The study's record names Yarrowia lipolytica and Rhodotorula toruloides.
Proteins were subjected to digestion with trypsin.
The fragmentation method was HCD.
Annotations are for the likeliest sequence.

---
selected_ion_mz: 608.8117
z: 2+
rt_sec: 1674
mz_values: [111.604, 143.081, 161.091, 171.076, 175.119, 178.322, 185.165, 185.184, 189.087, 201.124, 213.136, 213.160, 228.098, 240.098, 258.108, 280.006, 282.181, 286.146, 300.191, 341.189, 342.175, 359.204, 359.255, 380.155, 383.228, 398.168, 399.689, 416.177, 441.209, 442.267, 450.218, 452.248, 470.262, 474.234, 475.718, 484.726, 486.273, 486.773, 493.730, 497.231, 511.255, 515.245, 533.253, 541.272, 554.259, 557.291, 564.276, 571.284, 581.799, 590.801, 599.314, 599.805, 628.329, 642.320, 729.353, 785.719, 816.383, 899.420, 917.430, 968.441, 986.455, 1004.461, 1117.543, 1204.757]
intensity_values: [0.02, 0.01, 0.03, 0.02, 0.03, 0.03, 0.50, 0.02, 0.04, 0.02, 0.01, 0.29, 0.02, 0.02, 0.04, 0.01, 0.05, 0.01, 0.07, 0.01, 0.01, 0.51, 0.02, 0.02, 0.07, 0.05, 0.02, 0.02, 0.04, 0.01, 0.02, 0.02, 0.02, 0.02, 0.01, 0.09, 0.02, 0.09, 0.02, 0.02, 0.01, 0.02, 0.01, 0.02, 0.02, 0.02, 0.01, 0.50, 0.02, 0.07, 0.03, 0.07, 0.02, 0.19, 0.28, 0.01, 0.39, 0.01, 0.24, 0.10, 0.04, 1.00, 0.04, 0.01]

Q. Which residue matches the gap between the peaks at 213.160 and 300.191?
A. The spacing comes out at 87.031. That corresponds to serine (S), residue mass 87.032.

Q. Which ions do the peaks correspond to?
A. 175.119 -> y1 +R, 359.204 -> y3 +PS, 474.234 -> y4 +D, 571.284 -> y5 +P, 642.320 -> y6 +A, 729.353 -> y7 +S, 816.383 -> y8 +S, 917.430 -> y9 +T, 1004.461 -> y10 +S, 1117.543 -> y11 +L, 213.160 -> b2 +VL, 300.191 -> b3 +S, 342.175 -> y3-NH3, 554.259 -> y5-NH3, 399.689 -> y8-H2O++, 899.420 -> y9-H2O, 450.218 -> y9-H2O++, 986.455 -> y10-H2O, 493.730 -> y10-H2O++, 282.181 -> b3-H2O, 383.228 -> b4-H2O, 470.262 -> b5-H2O, 557.291 -> b6-H2O, 628.329 -> b7-H2O, 185.165 -> a2, 599.805 -> precursor-H2O++, 161.091 -> internal ST-CO, 171.076 -> internal ST-H2O, 189.087 -> internal ST, 201.124 -> internal LS

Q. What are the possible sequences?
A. VLSTSSAPDPSR [confident]

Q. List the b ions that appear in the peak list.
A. b2 and b3.